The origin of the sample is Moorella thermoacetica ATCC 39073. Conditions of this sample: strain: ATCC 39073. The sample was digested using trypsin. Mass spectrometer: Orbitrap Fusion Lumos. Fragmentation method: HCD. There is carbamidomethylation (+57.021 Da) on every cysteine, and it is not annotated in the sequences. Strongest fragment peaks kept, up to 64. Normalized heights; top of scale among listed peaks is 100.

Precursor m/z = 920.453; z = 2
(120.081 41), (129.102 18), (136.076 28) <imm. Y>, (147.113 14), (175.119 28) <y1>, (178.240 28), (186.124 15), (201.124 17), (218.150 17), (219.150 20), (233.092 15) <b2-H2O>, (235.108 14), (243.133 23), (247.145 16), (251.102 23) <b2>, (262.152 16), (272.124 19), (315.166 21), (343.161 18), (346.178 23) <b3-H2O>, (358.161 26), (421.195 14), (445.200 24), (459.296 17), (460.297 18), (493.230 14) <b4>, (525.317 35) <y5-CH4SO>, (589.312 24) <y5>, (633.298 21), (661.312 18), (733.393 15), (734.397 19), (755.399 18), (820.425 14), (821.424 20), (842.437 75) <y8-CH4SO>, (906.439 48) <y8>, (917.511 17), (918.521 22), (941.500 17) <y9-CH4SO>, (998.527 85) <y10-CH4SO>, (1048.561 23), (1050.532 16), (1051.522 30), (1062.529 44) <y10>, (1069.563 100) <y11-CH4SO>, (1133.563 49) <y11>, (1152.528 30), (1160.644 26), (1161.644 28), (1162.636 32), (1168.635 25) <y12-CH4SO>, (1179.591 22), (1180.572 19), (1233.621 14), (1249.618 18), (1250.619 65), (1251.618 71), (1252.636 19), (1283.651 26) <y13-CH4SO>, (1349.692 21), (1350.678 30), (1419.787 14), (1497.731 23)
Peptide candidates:
  YSLEDVAGVSTEGPLM[+15.9949]R 85%
PTMs: oxidation on M16; Molecular formula: C78H126N20O29S; Monoisotopic mass: 1838.8720 Da; Source protein: Phosphoribosylformylglycinamidine synthase subunit PurS (purS, Q2RGU3); Order not fixed by the main ion series: Y1-S2, L3-E4, D5-V6, G8-V9, S10-E12, G13-M16